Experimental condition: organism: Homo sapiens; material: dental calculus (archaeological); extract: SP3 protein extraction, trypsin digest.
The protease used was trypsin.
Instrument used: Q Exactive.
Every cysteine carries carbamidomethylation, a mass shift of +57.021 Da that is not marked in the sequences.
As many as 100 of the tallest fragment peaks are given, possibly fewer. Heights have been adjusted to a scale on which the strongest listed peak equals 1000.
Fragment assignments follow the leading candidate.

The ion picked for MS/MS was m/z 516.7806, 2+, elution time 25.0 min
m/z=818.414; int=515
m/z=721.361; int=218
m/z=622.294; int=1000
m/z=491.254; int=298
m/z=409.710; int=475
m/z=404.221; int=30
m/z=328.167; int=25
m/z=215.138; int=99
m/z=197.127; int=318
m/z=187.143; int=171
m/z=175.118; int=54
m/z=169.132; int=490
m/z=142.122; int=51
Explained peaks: 175.118 = y1, 404.221 = y4, 491.254 = y5, 622.294 = y6, 721.361 = y7, 818.414 = y8, 409.710 = y8++, 215.138 = b2, 197.127 = b2-H2O, 187.143 = a2, 328.167 = internal PVM
Peptide candidates:
1) LTPVMSTAGR: 99%
Elemental formula: C43H77N13O14S
Precursor mass error: +3.2 ppm
Matched intensity: 86%
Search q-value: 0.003
Measured neutral mass: 1031.547 Da
Order taken from the database: L1-T2, T7-G9